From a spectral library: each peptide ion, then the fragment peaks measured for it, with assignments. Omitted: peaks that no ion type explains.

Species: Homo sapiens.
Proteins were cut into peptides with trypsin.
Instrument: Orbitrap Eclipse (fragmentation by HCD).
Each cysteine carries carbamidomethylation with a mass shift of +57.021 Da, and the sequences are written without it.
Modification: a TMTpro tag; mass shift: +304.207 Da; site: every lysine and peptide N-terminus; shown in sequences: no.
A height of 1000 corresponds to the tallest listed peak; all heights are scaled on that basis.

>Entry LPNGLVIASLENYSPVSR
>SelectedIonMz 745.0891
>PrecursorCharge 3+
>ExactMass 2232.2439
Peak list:
136.075/68 = imm. Y,
175.118/122 = y1,
185.164/62 = int(LV-CO),
213.159/74 = int(LV),
262.151/61 = y2,
269.124/63 = int(PNG),
284.160/60 = int(SPV),
305.214/112 = cleaved tag,
390.303/113 = a1,
418.298/794 = b1,
441.245/128 = y4-NH3,
458.272/229 = y4,
545.304/220 = y5,
567.276/52 = y10-H2O++,
629.394/56 = b3,
686.415/1000 = b4,
708.367/142 = y6,
771.503/118 = a5,
799.499/753 = b5,
822.409/297 = y7,
898.566/428 = b6,
933.441/62 = y8-H2O,
951.451/312 = y8,
1064.535/98 = y9,
1151.566/269 = y10,
1222.605/208 = y11,
1335.688/133 = y12
$$$$
Probability: 99%

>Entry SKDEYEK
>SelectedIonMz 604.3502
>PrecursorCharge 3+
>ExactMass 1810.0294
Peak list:
305.214/950 = cleaved tag,
451.320/1000 = y1,
470.292/850 = b3++,
534.813/630 = b4++,
580.363/366 = y2,
680.865/493 = b6++,
743.426/567 = y3,
872.468/897 = y4,
987.491/394 = y5
$$$$
Probability: 99%

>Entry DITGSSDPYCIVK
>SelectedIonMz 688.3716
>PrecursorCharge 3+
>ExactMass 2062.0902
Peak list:
136.075/190 = imm. Y,
305.214/280 = cleaved tag,
420.241/355 = b1,
451.319/1000 = y1,
533.325/179 = b2,
550.388/729 = y2,
634.372/157 = b3,
663.472/130 = y3,
691.397/142 = b4,
980.484/486 = b7,
981.488/538 = b7 isotope
$$$$
Probability: 99%